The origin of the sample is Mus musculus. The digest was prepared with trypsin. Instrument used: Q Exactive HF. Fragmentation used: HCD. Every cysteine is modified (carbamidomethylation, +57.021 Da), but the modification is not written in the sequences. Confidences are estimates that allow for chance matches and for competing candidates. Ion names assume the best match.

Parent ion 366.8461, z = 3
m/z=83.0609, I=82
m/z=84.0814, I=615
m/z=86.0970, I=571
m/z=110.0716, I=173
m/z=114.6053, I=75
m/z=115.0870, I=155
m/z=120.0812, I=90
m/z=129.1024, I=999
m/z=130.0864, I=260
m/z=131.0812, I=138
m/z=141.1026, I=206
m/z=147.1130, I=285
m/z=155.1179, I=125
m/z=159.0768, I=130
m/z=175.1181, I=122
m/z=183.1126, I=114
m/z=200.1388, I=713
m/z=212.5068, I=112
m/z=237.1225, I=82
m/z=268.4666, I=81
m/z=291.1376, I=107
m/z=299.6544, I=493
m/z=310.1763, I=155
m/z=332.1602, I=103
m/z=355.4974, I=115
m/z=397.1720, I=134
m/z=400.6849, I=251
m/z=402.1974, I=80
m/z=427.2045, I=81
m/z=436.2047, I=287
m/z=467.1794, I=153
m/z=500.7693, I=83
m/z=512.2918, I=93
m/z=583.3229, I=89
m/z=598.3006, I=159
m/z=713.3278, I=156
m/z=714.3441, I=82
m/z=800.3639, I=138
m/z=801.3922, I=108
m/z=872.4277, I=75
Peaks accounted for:
* 84.08 = imm(K-NH3)
* 86.10 = imm(L/I)
* 129.10 = y1-H2O
* 130.09 = y1-NH3
* 131.08 = int. AS-CO
* 147.11 = y1
* 159.08 = int. AS
* 200.14 = a2
* 291.14 = y4-NH3(2+)
* 299.65 = y4(2+)
* 310.18 = y2
* 400.68 = y6(2+)
* 436.20 = y7(2+)
* 598.30 = y4
* 713.33 = y5
* 800.36 = y6
Top hit: NIASDCKYK (very high)
Modified residues: only the fixed ones
Molecular formula: C46H75N13O16S
Mass error: -1.0 ppm
Intensity explained: 68%
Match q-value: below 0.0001
Neutral mass: 1097.516 Da
Order not shown by the fragments: N1-I2, C6-K7